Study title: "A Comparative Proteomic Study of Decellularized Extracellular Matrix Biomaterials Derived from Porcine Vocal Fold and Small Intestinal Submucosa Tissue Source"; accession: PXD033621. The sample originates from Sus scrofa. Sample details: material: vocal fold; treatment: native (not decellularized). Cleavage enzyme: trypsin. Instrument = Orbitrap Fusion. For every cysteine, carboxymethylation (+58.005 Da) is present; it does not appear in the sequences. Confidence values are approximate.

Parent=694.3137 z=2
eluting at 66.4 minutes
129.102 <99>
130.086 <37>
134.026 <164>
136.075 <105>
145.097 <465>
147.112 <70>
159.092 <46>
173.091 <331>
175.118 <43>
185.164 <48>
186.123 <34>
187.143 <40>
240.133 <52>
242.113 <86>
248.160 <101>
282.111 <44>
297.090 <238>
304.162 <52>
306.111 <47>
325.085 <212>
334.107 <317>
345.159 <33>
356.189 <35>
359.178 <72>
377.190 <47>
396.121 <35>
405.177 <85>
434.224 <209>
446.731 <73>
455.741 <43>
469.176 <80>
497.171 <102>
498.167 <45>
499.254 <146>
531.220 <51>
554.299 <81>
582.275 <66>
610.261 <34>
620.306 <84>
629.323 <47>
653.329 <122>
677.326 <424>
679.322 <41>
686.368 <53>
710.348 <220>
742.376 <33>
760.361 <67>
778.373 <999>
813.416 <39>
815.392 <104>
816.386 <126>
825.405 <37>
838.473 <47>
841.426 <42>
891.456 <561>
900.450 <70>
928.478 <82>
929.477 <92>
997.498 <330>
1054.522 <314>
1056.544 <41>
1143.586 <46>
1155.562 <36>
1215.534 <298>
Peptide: TACYITGWGETK
Probability correct: 0.99
Share of listed intensity explained: 64%; Cleavages seen: 9 of 11; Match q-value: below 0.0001
Ion assignments:
- 778.37: y7
- 891.46: y8
- 145.10: a2
- 677.33: y6
- 173.09: b2
- 334.11: b3
- 1054.52: y9
- 1215.53: y10
- 297.09: CY-CO internal
- 325.09: CY internal
- 434.22: y4
- 136.08: Imm-Y
- 497.17: b4
- 248.16: y2
- 129.10: y1-H2O
- 620.31: y5
- 469.18: a4
- 147.11: y1
- 760.36: y7-H2O
- 306.11: a3
- 159.09: Imm-W
- 130.09: y1-NH3
- 396.12: ACY internal